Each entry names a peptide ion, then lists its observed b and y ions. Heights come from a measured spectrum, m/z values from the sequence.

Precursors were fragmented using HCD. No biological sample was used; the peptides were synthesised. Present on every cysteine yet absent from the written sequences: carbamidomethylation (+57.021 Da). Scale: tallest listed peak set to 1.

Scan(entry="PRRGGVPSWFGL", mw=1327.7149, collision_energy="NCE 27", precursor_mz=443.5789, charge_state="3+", data={
    132.102: (0.40, "y1"),
    189.123: (0.58, "y2"),
    254.161: (0.01, "b2"),
    312.190: (0.02, "b6++"),
    336.192: (0.06, "y3"),
    360.717: (0.01, "b7++"),
    404.233: (0.18, "b8++"),
    410.262: (0.01, "b3"),
    497.272: (1.00, "b9++"),
    570.807: (0.81, "b10++"),
    599.317: (0.88, "b11++"),
    623.374: (0.01, "b6"),
    807.458: (0.01, "b8"),
    993.538: (0.02, "b9")
})

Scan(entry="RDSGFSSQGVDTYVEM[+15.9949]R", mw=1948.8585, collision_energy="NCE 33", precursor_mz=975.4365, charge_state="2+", data={
    175.119: (0.34, "y1"),
    272.135: (0.31, "b2"),
    322.154: (0.32, "y2"),
    359.167: (0.03, "b3"),
    650.289: (0.04, "b6"),
    737.321: (0.04, "b7"),
    814.376: (0.47, "y6"),
    865.380: (0.13, "b8"),
    922.401: (0.12, "b9"),
    1021.470: (0.19, "b10"),
    1136.497: (1.00, "b11"),
    1237.544: (0.09, "b12"),
    1400.608: (0.05, "b13"),
    1499.676: (0.05, "b14"),
    1628.719: (0.20, "b15")
})

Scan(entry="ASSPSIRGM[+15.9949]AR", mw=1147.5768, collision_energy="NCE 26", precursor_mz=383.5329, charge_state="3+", data={
    159.076: (0.14, "b2"),
    175.119: (0.07, "y1"),
    303.661: (0.01, "y5++"),
    360.203: (0.07, "y6++"),
    403.719: (0.34, "y7++"),
    452.245: (0.91, "y8++"),
    495.761: (1.00, "y9++"),
    539.277: (0.66, "y10++")
})

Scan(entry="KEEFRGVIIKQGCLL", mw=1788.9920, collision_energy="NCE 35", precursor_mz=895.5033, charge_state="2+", data={
    245.186: (0.33, "y2"),
    480.269: (0.32, "b8++"),
    664.888: (0.53, "b11++"),
    690.357: (0.28, "b5"),
    693.399: (0.37, "b12++"),
    702.413: (0.40, "y12++"),
    718.392: (0.28, "y6"),
    773.414: (0.48, "b13++"),
    829.956: (0.40, "b14++"),
    831.456: (0.38, "y14++"),
    831.476: (0.38, "y7"),
    846.447: (0.48, "b7"),
    959.531: (0.90, "b8"),
    1072.615: (1.00, "b9"),
    1200.710: (0.68, "b10")
})

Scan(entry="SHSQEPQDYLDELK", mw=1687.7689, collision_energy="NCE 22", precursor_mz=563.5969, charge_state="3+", data={
    147.113: (0.04, "y1"),
    225.098: (0.05, "b2"),
    260.197: (0.05, "y2"),
    285.119: (0.05, "b5++"),
    309.179: (0.01, "y5++"),
    312.130: (0.01, "b3"),
    333.646: (0.12, "b6++"),
    389.239: (0.04, "y3"),
    390.711: (0.09, "y6++"),
    397.675: (0.24, "b7++"),
    440.189: (0.10, "b4"),
    448.224: (0.05, "y7++"),
    455.188: (0.24, "b8++"),
    504.266: (0.25, "y4"),
    536.720: (0.11, "b9++"),
    560.780: (0.73, "y9++"),
    569.231: (1.00, "b5"),
    593.262: (0.09, "b10++"),
    617.350: (0.41, "y5"),
    650.776: (0.01, "b11++"),
    666.284: (0.07, "b6"),
    715.297: (0.04, "b12++"),
    780.414: (0.37, "y6"),
    794.343: (0.06, "b7"),
    895.441: (0.82, "y7"),
    909.370: (0.17, "b8"),
    1023.499: (0.07, "y8"),
    1072.433: (0.02, "b9"),
    1120.552: (0.05, "y9")
})

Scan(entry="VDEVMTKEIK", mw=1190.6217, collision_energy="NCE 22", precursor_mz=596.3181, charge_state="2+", data={
    147.113: (0.53, "y1"),
    215.103: (0.29, "b2"),
    260.197: (0.66, "y2"),
    344.145: (0.49, "b3"),
    443.214: (0.23, "b4"),
    489.270: (1.00, "y8++"),
    546.784: (0.76, "y9++"),
    618.382: (0.35, "y5"),
    749.423: (0.77, "y6"),
    803.397: (0.17, "b7"),
    848.491: (0.45, "y7"),
    932.439: (0.57, "b8"),
    977.534: (0.21, "y8"),
    1045.523: (0.26, "b9"),
    1092.561: (0.26, "y9")
})

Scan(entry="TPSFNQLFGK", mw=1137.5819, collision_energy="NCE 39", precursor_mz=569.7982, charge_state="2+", data={
    147.113: (0.65, "y1"),
    199.108: (0.66, "b2"),
    204.134: (1.00, "y2"),
    286.140: (0.14, "b3"),
    351.203: (0.91, "y3"),
    464.287: (0.32, "y4"),
    519.274: (0.24, "y9++"),
    547.251: (0.07, "b5"),
    592.345: (0.13, "y5"),
    675.310: (0.11, "b6"),
    706.388: (0.34, "y6"),
    853.457: (0.28, "y7"),
    940.489: (0.68, "y8"),
    1037.542: (0.05, "y9")
})

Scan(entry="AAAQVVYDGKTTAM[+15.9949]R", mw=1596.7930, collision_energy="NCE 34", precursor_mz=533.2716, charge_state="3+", data={
    143.081: (1.00, "b2"),
    175.119: (0.12, "y1"),
    214.119: (0.24, "b3"),
    322.154: (0.02, "y2"),
    342.177: (0.14, "b4"),
    362.195: (0.03, "y6++"),
    390.705: (0.30, "y7++"),
    393.191: (0.08, "y3"),
    441.246: (0.07, "b5"),
    448.219: (0.28, "y8++"),
    494.239: (0.16, "y4"),
    529.750: (0.78, "y9++"),
    579.285: (0.74, "y10++"),
    595.287: (0.44, "y5"),
    628.819: (0.72, "y11++"),
    692.848: (0.12, "y12++"),
    723.382: (0.07, "y6"),
    728.367: (0.22, "y13++"),
    763.885: (0.06, "y14++"),
    780.403: (0.29, "y7"),
    895.430: (0.28, "y8"),
    1058.494: (0.37, "y9"),
    1157.562: (0.14, "y10"),
    1256.630: (0.05, "y11")
})